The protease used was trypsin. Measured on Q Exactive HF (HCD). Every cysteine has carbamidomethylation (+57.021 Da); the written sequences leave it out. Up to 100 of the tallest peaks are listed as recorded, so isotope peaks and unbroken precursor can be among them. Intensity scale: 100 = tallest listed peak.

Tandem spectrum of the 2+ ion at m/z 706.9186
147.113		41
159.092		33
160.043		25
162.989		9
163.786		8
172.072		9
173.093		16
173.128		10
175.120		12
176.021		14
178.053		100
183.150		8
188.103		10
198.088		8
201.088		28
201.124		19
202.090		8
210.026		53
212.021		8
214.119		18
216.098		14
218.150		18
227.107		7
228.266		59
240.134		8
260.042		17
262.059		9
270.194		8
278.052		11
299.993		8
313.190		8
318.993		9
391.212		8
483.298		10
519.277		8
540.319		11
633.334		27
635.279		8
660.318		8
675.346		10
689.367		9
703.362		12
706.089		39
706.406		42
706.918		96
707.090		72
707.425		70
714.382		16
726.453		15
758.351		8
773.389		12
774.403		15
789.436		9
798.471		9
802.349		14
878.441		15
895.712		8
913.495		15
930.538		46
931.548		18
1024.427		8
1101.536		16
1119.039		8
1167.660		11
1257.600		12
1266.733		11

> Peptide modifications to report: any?
Modifications to report: none.

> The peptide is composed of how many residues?
13 residues.

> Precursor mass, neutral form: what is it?
Computed: 1411.823 Da. Method: (m/z − 1.00728) × 2.

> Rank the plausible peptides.
LRELLTFGPPAAK
Probability: 99%
Other possibilities: none in contention

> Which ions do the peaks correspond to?
ion	m/z
y1	147.11
y2	218.15
y5	483.30
y6	540.32
b2	270.19
b6	726.45
b8	930.54
b12	1266.73
y2-NH3	201.12
parent^2+	706.92
parent^2+ isotope	707.43
b8 isotope	931.55

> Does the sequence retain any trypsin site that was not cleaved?
1, on the C-terminal side of R2.